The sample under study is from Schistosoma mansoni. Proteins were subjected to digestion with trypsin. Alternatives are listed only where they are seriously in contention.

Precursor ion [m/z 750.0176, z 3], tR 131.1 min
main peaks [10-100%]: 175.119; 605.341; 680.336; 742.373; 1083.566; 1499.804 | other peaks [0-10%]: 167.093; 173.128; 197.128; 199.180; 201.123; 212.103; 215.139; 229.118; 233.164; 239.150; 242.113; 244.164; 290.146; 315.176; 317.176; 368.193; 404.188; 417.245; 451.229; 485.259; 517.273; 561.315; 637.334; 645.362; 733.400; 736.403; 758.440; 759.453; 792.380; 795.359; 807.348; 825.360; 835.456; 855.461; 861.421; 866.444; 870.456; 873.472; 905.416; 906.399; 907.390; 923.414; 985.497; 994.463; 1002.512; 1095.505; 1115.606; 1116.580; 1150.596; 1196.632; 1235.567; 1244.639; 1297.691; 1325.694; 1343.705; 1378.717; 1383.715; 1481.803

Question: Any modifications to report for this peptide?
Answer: Yes, namely oxidation on M1.

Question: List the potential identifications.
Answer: M(+15.99)KFEWSVASATAQDYLNDR (prob. 99%)

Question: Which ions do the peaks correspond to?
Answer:
175.119  y1
680.336  y5
923.414  y7
994.463  y8
795.359  y6
1095.505  y9
825.360  b6
404.188  y3
906.399  y7-NH3
517.273  y4
807.348  b6-H2O
905.416  y7-H2O
1235.567  y11-H2O
290.146  y2

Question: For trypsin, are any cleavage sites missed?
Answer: Yes: after K2 (1 in all).

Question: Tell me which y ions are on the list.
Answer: y1, y2, y3, y4, y5, y6, y7, y8 and y9.

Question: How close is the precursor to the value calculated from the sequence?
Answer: Referenced to the computed m/z of 750.0162, the error is +1.9 ppm.

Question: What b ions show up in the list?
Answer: b6.